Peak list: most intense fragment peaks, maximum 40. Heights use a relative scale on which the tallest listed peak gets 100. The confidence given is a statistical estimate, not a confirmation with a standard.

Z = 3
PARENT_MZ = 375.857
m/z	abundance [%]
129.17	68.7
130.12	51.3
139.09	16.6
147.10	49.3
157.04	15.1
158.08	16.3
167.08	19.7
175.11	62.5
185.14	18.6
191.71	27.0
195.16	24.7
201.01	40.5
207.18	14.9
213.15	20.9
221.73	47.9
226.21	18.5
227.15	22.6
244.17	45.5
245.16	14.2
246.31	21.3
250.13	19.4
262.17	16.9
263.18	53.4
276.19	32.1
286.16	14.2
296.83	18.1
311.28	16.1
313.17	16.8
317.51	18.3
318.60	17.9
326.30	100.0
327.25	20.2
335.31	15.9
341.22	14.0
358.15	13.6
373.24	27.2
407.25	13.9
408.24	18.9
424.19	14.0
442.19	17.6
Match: KEVTKES[Phospho]PK, probability 0.98
Elemental formula: C45H81N12O19P
Species: Mus musculus
Precursor neutral mass: 1124.549 Da
Peak labels: [(147.10, "y1"), (244.17, "y2"), (358.15, "b6^2+"), (129.17, "y1-H2O"), (313.17, "y3-H3PO4")]

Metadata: The sample comes from Mus musculus. Source instrument: Orbitrap Fusion Lumos. Low-resolution MS/MS; allow 0.5 m/z on fragment masses.